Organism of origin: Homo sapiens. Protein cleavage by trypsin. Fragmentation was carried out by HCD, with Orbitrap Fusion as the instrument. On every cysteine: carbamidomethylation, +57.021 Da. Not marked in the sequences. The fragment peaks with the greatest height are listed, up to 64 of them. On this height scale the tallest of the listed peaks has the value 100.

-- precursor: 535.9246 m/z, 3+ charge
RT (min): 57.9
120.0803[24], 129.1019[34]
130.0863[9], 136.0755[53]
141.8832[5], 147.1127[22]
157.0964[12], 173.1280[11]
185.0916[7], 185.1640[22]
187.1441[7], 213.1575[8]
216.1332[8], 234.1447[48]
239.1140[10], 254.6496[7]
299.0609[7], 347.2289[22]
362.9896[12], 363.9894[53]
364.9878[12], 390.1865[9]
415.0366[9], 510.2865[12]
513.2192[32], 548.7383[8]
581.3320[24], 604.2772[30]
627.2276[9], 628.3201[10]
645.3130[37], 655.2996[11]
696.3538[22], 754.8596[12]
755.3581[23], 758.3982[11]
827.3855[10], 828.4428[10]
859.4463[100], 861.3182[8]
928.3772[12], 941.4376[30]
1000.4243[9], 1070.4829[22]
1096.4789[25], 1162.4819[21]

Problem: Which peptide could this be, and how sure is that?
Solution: PSITHENMDAYLSK (99%)

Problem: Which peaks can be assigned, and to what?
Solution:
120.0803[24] ?, 129.1019[34] y1-18
130.0863[9] y1-17, 136.0755[53] immonium Y
141.8832[5] ?, 147.1127[22] y1
157.0964[12] a2, 173.1280[11] ?
185.0916[7] b2, 185.1640[22] ?
187.1441[7] ?, 213.1575[8] ?
216.1332[8] y2-18, 234.1447[48] y2
239.1140[10] internal TH, 254.6496[7] ?
299.0609[7] ?, 347.2289[22] y3
362.9896[12] ?, 363.9894[53] ?
364.9878[12] ?, 390.1865[9] b7^2
415.0366[9] ?, 510.2865[12] y4
513.2192[32] b9^2, 548.7383[8] b10^2
581.3320[24] y5, 604.2772[30] y10^2
627.2276[9] ?, 628.3201[10] ?
645.3130[37] ?, 655.2996[11] ?
696.3538[22] y6, 754.8596[12] y13^2
755.3581[23] ?, 758.3982[11] ?
827.3855[10] y7, 828.4428[10] ?
859.4463[100] ?, 861.3182[8] ?
928.3772[12] ?, 941.4376[30] y8
1000.4243[9] ?, 1070.4829[22] y9
1096.4789[25] b10, 1162.4819[21] ?

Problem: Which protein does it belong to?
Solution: Serine/threonine-protein kinase RIO1 (RIOK1, Q9BRS2), residues 388 to 401.